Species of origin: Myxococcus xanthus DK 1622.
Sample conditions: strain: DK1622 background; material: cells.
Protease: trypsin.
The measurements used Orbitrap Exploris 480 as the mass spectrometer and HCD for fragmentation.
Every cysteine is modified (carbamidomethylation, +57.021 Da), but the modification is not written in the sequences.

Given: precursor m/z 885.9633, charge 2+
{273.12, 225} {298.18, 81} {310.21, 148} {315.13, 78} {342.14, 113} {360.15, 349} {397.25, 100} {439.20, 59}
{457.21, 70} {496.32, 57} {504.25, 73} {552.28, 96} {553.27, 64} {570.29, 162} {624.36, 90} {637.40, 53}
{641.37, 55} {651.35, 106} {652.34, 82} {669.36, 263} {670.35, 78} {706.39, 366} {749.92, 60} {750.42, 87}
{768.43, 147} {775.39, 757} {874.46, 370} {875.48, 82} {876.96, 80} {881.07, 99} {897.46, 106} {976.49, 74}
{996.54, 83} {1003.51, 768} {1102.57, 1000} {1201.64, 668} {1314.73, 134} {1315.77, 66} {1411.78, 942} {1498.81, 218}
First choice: SGQSPIVVEVPRESLSS [99%]
Monoisotopic mass: 1769.9159 Da | Precursor error: -2.2 ppm | Intensity explained: 90% | Bonds covered: 8 of 16 | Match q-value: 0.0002 | From protein: MaoC domain protein (MXAN_4672, Q1D3D5) | Location: 153-169 | Protein's organism: Myxococcus xanthus | Observed mass: 1769.912 Da | Peptide ends: one end was not made by the enzyme | Order not fixed by the main ion series: S1-Q3, P11-S17
Peak labels: y7 at 775.39 | y8 at 874.46 | y9 at 1003.51 | y10 at 1102.57 | y11 at 1201.64 | y12 at 1314.73 | y13 at 1411.78 | y13²⁺ at 706.39 | y14 at 1498.81 | y14²⁺ at 749.92 | b3 at 273.12 | b4 at 360.15 | b6 at 570.29 | b7 at 669.36 | b8 at 768.43 | b9 at 897.46 | b10 at 996.54 | b4-H2O at 342.14 | b5-H2O at 439.20 | b6-H2O at 552.28 | b7-H2O at 651.35 | b7-NH3 at 652.34 | b8-H2O at 750.42 | precursor-H2O²⁺ at 876.96 | internal SPI at 298.18 | internal PIV at 310.21 | internal SPIV at 397.25 | internal PRESLS at 670.35